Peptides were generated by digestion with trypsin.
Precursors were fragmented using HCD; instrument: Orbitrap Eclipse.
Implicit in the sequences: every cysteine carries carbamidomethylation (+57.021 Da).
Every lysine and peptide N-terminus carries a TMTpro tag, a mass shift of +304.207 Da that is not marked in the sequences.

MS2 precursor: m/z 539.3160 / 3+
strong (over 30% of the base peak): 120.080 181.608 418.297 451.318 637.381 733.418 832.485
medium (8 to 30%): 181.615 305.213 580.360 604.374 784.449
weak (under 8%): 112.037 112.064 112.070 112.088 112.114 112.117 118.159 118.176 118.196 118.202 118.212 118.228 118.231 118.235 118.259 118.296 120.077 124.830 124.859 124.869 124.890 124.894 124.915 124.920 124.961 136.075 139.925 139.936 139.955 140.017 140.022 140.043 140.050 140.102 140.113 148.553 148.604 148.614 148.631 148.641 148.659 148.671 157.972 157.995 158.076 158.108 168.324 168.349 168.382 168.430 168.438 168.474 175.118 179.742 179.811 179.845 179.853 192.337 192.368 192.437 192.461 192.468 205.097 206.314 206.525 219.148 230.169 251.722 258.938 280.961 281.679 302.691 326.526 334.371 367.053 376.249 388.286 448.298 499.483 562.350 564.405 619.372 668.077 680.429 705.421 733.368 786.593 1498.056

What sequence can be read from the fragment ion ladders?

Taking the precursor at m/z 539.3160 with its charge of 3+, we get a neutral mass of 1614.926 Da.

y series, read from the C-terminus, starting from water plus a proton (19.018):
y1 451.318: +432.300 = K(+304.21)
y2 580.360: +129.042 = E
y3 637.381: +57.021 = G
y4 784.449: +147.068 = F
Beyond the last y ion, up to the whole peptide (MH+): 831.48 = unidentified residues

From a start of one proton (1.007), the b ions read from the N-terminal end:
b1 418.297: +417.290 = L/I with the terminal +304.21
b2 604.374: +186.077 = W
b3 733.418: +129.044 = E
b4 832.485: +99.067 = V

Assigned peptide LWEVFGEK, theoretical mass 1614.927 Da. These steps cannot tell L from I.

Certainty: almost certain
Peaks accounted for:
| m/z | ion |
|---|---|
| 733.42 | b3 |
| 637.38 | y3 |
| 120.08 | imm(F) |
| 451.32 | y1 |
| 832.49 | b4 |
| 418.30 | b1 |
| 784.45 | y4 |
| 604.37 | b2 |
| 580.36 | y2 |
| 305.21 | tag ion |
| 205.10 | int(FG) |
| 281.68 | y2-18^2 |
| 705.42 | a3 |
| 562.35 | y2-18 |
| 619.37 | y3-18 |